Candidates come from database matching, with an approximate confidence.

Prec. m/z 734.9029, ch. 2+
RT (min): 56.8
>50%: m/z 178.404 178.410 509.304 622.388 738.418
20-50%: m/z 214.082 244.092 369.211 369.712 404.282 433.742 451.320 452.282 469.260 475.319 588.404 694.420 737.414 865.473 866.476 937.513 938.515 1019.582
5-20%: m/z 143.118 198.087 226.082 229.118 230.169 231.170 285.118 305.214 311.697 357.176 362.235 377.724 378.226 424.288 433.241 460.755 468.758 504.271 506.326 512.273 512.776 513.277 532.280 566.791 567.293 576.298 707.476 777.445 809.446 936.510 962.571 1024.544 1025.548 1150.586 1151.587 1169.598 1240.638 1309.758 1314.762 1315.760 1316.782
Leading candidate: [TMTpro]-GFLDQASGSAVL
Reliability: 0.98
PTMs: a TMTpro tag on the N-terminus; Elemental formula: C59[13C]7H106N14[15N]2O21; Calculated mass: 1467.7894 Da; Precursor error: +1.3 ppm; Share of listed intensity explained: 19%; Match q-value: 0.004; Protein match: Collagen alpha-1(VIII) chain (COL8A1, P27658); Position in protein: 695-706; Species: Homo sapiens; Stretches of unproven order: S7-A10, V11-L12
Labelled peaks:
* 231.17 = y2
* 305.21 = intact tag
* 362.24 = b1
* 509.30 = b2
* 622.39 = b3
* 737.41 = b4
* 865.47 = b5
* 936.51 = b6

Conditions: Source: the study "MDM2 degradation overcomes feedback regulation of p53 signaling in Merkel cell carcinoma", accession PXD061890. Sample source (organism): Homo sapiens. The proteins underwent trypsin digestion. Data were collected with HCD fragmentation on Orbitrap Fusion Lumos.